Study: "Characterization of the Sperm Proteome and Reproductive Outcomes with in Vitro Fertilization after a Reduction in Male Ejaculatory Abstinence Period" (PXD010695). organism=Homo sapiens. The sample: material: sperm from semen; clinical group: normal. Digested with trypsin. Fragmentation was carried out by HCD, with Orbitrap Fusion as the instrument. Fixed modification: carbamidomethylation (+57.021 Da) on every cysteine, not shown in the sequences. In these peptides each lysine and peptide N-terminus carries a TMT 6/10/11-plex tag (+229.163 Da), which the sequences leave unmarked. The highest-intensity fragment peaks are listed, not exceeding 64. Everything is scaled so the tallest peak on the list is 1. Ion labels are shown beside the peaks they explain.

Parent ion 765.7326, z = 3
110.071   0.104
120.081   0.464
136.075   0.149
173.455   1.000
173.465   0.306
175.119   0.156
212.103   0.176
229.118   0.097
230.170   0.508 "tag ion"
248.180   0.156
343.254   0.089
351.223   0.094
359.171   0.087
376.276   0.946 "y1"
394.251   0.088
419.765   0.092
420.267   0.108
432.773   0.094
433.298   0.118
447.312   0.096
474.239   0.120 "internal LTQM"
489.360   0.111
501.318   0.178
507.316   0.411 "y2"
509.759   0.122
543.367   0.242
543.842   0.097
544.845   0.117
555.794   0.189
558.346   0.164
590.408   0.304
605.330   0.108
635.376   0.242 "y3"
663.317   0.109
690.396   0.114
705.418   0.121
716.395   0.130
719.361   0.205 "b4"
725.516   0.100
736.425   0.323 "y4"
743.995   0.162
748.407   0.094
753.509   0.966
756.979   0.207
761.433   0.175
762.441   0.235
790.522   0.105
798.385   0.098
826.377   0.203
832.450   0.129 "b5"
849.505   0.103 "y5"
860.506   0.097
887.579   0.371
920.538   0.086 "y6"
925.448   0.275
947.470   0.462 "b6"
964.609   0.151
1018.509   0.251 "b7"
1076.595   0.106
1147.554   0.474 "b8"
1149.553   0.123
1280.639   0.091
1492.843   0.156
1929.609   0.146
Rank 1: CLTDLDAEIDALTQMK
Confidence: probable
Could also be: -
PTMs: only the fixed ones | Calculated mass: 2294.1904 Da | Matched intensity: 31% | Protein: Tektin-2 (TEKT2, Q9UIF3) | Location: 81-96 | Neutral mass: 2294.176 Da | Order not fixed by the main ion series: C1-D4, I9-D10